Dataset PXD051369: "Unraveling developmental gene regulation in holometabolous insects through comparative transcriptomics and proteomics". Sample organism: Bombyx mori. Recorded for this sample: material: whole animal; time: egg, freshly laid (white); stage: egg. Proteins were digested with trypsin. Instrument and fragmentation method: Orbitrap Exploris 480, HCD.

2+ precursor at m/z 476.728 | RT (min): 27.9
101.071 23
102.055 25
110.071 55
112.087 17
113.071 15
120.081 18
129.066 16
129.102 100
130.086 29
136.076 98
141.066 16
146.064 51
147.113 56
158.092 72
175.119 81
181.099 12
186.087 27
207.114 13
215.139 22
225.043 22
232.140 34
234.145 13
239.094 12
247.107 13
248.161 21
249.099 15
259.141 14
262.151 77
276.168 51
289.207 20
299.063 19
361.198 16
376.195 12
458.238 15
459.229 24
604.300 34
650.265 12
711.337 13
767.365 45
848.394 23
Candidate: NAYQVDSR (prob. 0.95)
Mods: none | Monoisotopic mass: 951.4410 Da | Share of listed intensity explained: 39% | Backbone bonds with an ion: 4 of 7 | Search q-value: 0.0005 | Measured neutral mass: 951.441 Da
Fragment matches:
ion	m/z
immonium Y	136.076
y1	175.119
y2	262.151
a2	158.092
y6	767.365
y5	604.300
b2	186.087
immonium Q	101.071
immonium R-NH3	112.087
y4-H2O	458.238